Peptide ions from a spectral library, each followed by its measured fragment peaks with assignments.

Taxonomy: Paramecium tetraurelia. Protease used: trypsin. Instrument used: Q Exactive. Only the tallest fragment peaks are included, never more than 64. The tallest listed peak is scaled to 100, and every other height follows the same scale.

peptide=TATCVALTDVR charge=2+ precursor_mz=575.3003
'129.103','100' '274.184','62'(y2) '136.077','58' '674.383','54'(y6)
'977.508','38'(y9) '251.080','37' '145.097','36'(a2) '558.283','32'
'173.095','31'(b2) '876.462','27'(y8) '253.093','25' '110.073','25'
'104.054','24' '262.140','22' '603.347','22'(y5) '185.118','22'
'773.450','20'(y7) '607.220','19' '130.090','19' '337.129','18'
'147.113','17' '311.027','13' '201.103','13' '175.116','13'(y1)
'490.261','12'(y4) '187.060','10' '359.137','9'(b4-H2O) '226.119','8'
'244.136','7' '735.312','7' '101.079','7' '462.227','7'
'377.170','6' '910.459','6' '247.087','6' '292.165','6'
'368.121','6' '481.204','6' '205.065','6' '522.220','6'
'589.208','5' '712.376','5' '304.133','5'(int TCV) '492.184','5'
'119.051','5' '831.328','5' '413.264','5' '512.259','5'
'474.185','4' '236.067','4' '133.072','4' '122.082','4'
'120.082','4' '225.099','4' '449.694','4' '659.281','4'
'375.169','4'(int ATCV) '177.077','4' '325.198','4' '219.080','4'
'1048.541','4'(y10) '231.062','4' '407.194','4' '209.104','3'
Assignment confidence: secure, 99%

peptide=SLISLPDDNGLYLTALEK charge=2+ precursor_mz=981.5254
'1448.727','100'(y13) '383.229','62'(b4-H2O) '201.124','60'(b2) '173.129','33'(a2)
'365.219','28' '724.866','27'(y13²⁺) '401.239','19'(b4) '837.468','17'(y7)
'314.208','16'(b3) '674.408','15'(y6) '561.325','14'(y5) '270.145','13'
'296.197','11'(b3-H2O) '269.186','11' '1121.613','10'(y10) '1236.653','9'(y11)
'460.279','8'(y4) '1007.575','8'(y9) '496.318','8'(b5-H2O) '775.297','7'
'1351.666','6'(y12) '612.259','6'(int PDDNGL) '1042.471','6' '1648.826','6'(y15)
'758.293','6' '355.235','6' '382.258','6' '1561.770','6'
'595.237','5' '1060.498','5' '584.264','5' '328.114','5'(int PDD)
'1430.692','5'(y13-H2O) '468.316','5' '871.382','5' '888.410','4'
'288.157','4' '183.113','4'(b2-H2O) '213.087','4'(int PD) '781.408','4'(y14²⁺)
'320.199','4' '971.441','3' '389.289','3' '716.353','3'(y13-NH3²⁺)
'478.303','2' '989.463','2' '337.220','2' '442.158','2'(int PDDN)
'129.103','2'(y1-H2O) '1173.561','2' '486.328','2' '1156.553','2'
'373.245','2'(a4) '276.156','2'(y2) '122.082','2' '147.113','2'(y1)
'686.989','2' '252.135','2' '110.072','2' '451.293','2'
'136.077','2'(imm Y) '144.064','2' '258.145','2'(y2-H2O) '482.152','2'
Assignment confidence: secure, 99%

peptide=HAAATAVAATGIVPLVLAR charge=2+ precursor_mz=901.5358
'1180.741','100'(y12) '209.104','68'(b2) '777.389','64' '262.109','54'
'1109.719','54' '1279.811','49'(y13) '1038.669','42'(y10) '1593.966','42'(y17)
'937.621','35'(y9) '1350.848','35'(y14) '523.262','35'(b6) '110.072','33'(imm H)
'1451.894','33'(y15) '891.489','31' '622.331','30'(b7) '1394.681','28'
'351.177','27'(b4) '690.354','26' '668.446','24'(y6) '1107.573','24'
'1522.940','23'(y16) '693.365','23'(b8) '280.141','23'(b3) '447.257','21'
'333.127','20' '1236.607','19' '181.109','18'(a2) '434.215','18'(b5-H2O)
'505.253','17'(b6-H2O) '175.132','16' '764.399','16'(b9) '452.225','14'(b5)
'633.334','13' '893.041','12' '276.193','12' '779.380','12'
'1003.552','12' '767.518','11'(y7) '890.473','11' '1337.648','11'
'495.268','9'(a6) '594.336','9'(a7) '228.098','9' '1035.556','8'(b12)
'1664.969','8' '880.596','7'(y8) '1376.651','7' '485.267','7'
'1465.710','7' '604.322','6'(b7-H2O) '386.162','6' '404.160','6'
'359.207','6' '122.082','6' '143.081','6'(int AA) '1134.607','6'
'288.102','6' '191.050','6' '244.076','5' '335.119','5'
'551.292','5' '651.414','5'(y6-NH3) '865.448','5'(b10) '323.184','5'(a4)
Assignment confidence: secure, 99%

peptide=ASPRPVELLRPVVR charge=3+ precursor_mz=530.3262
'524.322','100'(parent-H2O³⁺) '707.435','65'(y12-NH3²⁺) '589.374','60'(y10²⁺) '426.793','34'(y7²⁺)
'470.308','34'(y4) '520.322','33' '471.961','33' '693.932','31'
'175.119','31'(y1) '737.394','25'(b7) '477.634','22'(y12³⁺) '658.400','21'(b12²⁺)
'201.124','16'(int VE-CO) '337.126','15' '834.522','14' '560.334','14'(b10²⁺)
'131.082','12'(a2) '609.382','12'(y5-NH3) '716.937','11' '650.396','11'
'159.077','10'(b2) '229.119','10'(int VE) '763.482','10' '850.477','9'(b8)
'644.397','9' '722.465','9'(y6-NH3) '685.933','8' '708.419','8'
'750.952','8'(y13-NH3²⁺) '113.072','7' '217.027','7' '300.158','7'
'237.135','7' '698.917','6' '537.315','6' '500.971','6'
'579.331','6' '963.573','6' '112.088','6'(imm R-NH3) '637.902','5'
'510.644','5' '755.947','5' '412.230','5'(b4) '115.087','5'
'438.247','5'(int SPRP) '516.142','4' '133.071','4' '158.093','4'(y1-NH3)
'658.910','4'(y11-NH3²⁺) '235.659','4'(y4²⁺) '628.894','4' '129.098','4'
'546.337','4' '506.647','3'(y13³⁺) '684.928','3' '551.331','3'(b10-H2O²⁺)
'253.155','3' '197.126','3'(int PV) '157.119','3' '417.764','3'
'122.082','3' '980.596','3' '305.196','3'(y5-NH3²⁺) '1160.701','3'
Assignment confidence: secure, 99%

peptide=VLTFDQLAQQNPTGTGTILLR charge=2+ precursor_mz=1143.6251
'1028.610','100'(y10) '1469.809','39'(y14) '1270.713','33'(y12) '1398.766','22'(y13)
'122.082','20' '401.290','18'(y3) '686.993','16' '830.505','16'(y8)
'672.437','12'(y6) '175.120','12'(y1) '213.161','10'(b2) '817.449','9'(b7)
'1582.884','9'(y15) '704.353','5'(b6) '144.064','5' '1011.588','5'(y10-NH3)
'185.165','5'(a2) '364.151','5'(int TFD) '658.317','4' '391.161','4'(int FDQ)
'492.210','4'(int TFDQ) '1381.719','4'(y13-NH3) '288.204','4'(y2) '1253.670','4'(y12-NH3)
'334.240','4' '605.293','4' '931.571','4'(y9) '221.128','4'(int TF-CO)
'296.197','4'(b3-H2O) '789.422','3' '667.778','3' '1128.436','3'
'249.125','3'(int TF) '313.186','3'(int QLA) '428.211','3' '357.179','3'(int DQL)
'294.245','2' '101.555','2' '215.301','2' '174.357','2'
Assignment confidence: secure, 99%